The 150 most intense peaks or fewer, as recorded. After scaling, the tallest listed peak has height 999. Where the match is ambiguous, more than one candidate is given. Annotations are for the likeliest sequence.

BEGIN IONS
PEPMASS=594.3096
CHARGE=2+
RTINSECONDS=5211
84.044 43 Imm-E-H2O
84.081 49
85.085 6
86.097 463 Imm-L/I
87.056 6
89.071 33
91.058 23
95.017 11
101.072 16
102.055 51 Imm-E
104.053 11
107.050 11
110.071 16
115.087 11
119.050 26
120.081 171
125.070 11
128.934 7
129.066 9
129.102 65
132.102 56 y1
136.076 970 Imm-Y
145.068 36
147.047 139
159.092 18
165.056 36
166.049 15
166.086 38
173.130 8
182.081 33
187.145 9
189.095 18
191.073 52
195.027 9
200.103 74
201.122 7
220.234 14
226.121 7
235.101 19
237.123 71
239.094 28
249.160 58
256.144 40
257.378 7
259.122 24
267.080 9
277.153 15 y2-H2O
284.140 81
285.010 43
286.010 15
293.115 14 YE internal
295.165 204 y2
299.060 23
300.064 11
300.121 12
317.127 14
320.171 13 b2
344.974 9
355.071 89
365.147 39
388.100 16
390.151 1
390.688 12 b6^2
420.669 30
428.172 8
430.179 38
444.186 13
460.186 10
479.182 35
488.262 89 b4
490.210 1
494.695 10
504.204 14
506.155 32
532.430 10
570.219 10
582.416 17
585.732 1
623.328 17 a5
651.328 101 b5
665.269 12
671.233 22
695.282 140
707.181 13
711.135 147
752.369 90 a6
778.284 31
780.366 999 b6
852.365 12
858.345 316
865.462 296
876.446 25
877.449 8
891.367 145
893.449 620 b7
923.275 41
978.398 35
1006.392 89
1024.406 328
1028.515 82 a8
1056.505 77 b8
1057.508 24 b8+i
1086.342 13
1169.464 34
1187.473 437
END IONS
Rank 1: RYPAYELYL - 0.99
Modifications: none | Molecular formula: C58H82N12O15 | Calculated monoisotopic mass: 1186.6023 Da | Precursor error: +2.0 ppm | Matched intensity: 50% | Cleavages seen: 6 of 8 | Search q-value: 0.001 | From protein: GPI inositol-deacylase (PGAP1, Q75T13) | Position in protein: 60-68 | Organism: Homo sapiens | Neutral mass: 1186.605 Da | Residues the ladder does not order: R1-Y2, P3-A4

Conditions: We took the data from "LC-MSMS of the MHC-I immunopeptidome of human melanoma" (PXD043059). The sample was obtained from Homo sapiens. Recorded for this sample: extract: MHC class I immunoprecipitated peptides. A protease was not used on the sample before the peptides were measured. Tandem mass spectra were obtained on orbitrap.